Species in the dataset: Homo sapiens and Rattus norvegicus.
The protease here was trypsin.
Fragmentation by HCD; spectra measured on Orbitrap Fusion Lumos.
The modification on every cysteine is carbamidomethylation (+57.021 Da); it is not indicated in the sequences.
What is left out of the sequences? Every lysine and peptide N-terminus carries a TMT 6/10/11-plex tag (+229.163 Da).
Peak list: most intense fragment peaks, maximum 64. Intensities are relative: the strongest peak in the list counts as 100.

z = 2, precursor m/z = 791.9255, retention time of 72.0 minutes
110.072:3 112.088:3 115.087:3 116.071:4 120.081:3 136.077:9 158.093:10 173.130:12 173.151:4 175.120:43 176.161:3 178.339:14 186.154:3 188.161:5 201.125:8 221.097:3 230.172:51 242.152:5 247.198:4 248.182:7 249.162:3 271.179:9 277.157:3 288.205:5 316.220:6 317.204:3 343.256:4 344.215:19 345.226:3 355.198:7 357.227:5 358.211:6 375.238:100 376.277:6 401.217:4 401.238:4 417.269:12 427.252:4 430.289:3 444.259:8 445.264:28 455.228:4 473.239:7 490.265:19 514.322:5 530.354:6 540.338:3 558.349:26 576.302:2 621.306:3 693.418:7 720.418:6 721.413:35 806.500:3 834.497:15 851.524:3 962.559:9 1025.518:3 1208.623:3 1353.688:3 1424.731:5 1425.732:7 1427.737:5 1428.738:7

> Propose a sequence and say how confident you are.
NTLYLEMNSLR
Estimated confidence: confident
Runners-up: nothing close

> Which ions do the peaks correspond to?
immonium R-NH3 at 112.088; immonium Y at 136.077; y1-NH3 at 158.093; int SL-CO at 173.130; y1 at 175.120; int SL at 201.125; whole tag at 230.172; int LY-CO at 249.162; y2-NH3 at 271.179; int LY at 277.157; y2 at 288.205; a1 at 316.220; b1 at 344.215; y3-H2O at 357.227; y3-NH3 at 358.211; y3 at 375.238; a2 at 417.269; b2-H2O at 427.252; b2 at 445.264; a3 at 530.354; b3-H2O at 540.338; b3 at 558.349; a4 at 693.418; b4 at 721.413; a5 at 806.500; b5 at 834.497; y8 at 1025.518; b8 at 1208.623